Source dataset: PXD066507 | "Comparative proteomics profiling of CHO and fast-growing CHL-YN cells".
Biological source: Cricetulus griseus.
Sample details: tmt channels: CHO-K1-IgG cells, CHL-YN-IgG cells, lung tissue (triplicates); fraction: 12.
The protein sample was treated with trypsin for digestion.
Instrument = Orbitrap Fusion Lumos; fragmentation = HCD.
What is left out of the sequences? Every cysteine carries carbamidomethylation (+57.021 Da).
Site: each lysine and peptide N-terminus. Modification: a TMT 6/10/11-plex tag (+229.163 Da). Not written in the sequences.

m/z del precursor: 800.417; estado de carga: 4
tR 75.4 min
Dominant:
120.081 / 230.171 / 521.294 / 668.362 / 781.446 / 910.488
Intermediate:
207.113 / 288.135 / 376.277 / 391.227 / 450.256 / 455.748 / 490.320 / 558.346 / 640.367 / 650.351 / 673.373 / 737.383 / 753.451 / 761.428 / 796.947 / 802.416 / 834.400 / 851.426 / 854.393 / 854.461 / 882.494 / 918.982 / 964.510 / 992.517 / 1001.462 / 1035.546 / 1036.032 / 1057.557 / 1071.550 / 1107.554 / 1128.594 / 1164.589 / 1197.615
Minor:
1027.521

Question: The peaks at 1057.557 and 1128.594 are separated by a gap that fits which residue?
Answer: Subtraction gives 71.037, which matches the residue mass of alanine (A) (71.037).

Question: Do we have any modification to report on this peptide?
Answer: No.

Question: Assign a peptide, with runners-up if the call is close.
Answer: GYAFIEFASFEDAKEALNSCNK
Posterior probability: 0.99

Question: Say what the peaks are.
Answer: imm. F at 120.08 | intact tag at 230.17 | y1 at 376.28 | b2 at 450.26 | y2 at 490.32 | b3 at 521.29 | AKE internal at 558.35 | a4 at 640.37 | y3 at 650.35 | b4 at 668.36 | EDAK internal at 673.37 | y4 at 737.38 | a5 at 753.45 | y9^2 at 761.43 | b5 at 781.45 | y10^2 at 796.95 | y5-NH3 at 834.40 | y5 at 851.43 | y11^2 at 854.46 | a6 at 882.49 | b6 at 910.49 | y12^2 at 918.98 | y6 at 964.51 | y13^2 at 992.52 | y14-NH3^2 at 1027.52 | y7 at 1035.55 | y14^2 at 1036.03 | b7 at 1057.56 | y15^2 at 1071.55 | b8 at 1128.59 | y8 at 1164.59 | b9-H2O at 1197.62

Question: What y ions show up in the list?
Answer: y1, y2, y3, y4, y5, y6, y7, y8, y9, y10, y11, y12, y13, y14 and y15.

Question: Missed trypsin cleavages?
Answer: 1, on the C-terminal side of K14.

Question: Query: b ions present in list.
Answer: b2, b3, b4, b5, b6, b7 and b8.